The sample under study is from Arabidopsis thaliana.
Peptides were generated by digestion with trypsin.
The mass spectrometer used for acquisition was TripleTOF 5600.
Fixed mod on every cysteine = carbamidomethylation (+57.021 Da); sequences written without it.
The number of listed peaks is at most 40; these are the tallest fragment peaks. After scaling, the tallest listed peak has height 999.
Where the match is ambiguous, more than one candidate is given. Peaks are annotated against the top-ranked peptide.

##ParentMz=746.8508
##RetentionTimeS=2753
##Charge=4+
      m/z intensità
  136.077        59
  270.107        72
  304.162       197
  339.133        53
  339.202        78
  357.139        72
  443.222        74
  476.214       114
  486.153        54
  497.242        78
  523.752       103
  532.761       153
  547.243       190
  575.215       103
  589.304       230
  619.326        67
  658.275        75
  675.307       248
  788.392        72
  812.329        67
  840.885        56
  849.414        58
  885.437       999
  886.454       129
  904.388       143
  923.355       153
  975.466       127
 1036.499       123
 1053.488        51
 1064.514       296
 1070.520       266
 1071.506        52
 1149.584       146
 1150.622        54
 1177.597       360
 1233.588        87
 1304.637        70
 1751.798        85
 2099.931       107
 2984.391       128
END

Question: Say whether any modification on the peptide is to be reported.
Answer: Yes, this peptide has oxidation on M16.

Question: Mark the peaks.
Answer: Y immonium = 136.077 | internal PGD = 270.107 | y2 = 304.162 | internal QPL = 339.202 | internal PGDS = 357.139 | y8 2+ = 443.222 | y4 = 476.214 | b9 2+ = 497.242 | b10-H2O 2+ = 523.752 | b10 2+ = 532.761 | y5 = 547.243 | internal PGDSM[Oxidation]A = 575.215 | b11 2+ = 589.304 | b5 = 619.326 | y6-NH3 = 658.275 | y6 = 675.307 | y7 = 788.392 | b16 2+ = 840.885 | b7 = 849.414 | y8 = 885.437 | y17 2+ = 904.388 | b9-H2O = 975.466 | y10-NH3 = 1053.488 | b10 = 1064.514 | y10 = 1070.520 | b11 = 1177.597 | y11 = 1233.588 | y12 = 1304.637 | b17 = 1751.798 | b20 = 2099.931 | prec = 2984.391

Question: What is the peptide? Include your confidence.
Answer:
#1 DRHPITEGSAIPGDSM[Oxidation]AYGQPLQAGDER - fairly confident
#2 DRHPITEGSAIP[Oxidation]GDSMAYGQPLQAGDER - doubtful

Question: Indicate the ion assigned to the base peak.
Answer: The peak at m/z 885.437 is y8: the last 8 residues (PLQAGDER), charge 1+.

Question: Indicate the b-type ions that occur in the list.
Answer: b5, b7, b9, b10, b11, b16, b17 and b20.

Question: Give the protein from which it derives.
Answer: Varicose-related protein (VCR, Q9LTT9), residues 824 to 851 (other genes whose proteins hold it: 3).

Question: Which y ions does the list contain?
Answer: y2, y4, y5, y6, y7, y8, y10, y11, y12 and y17.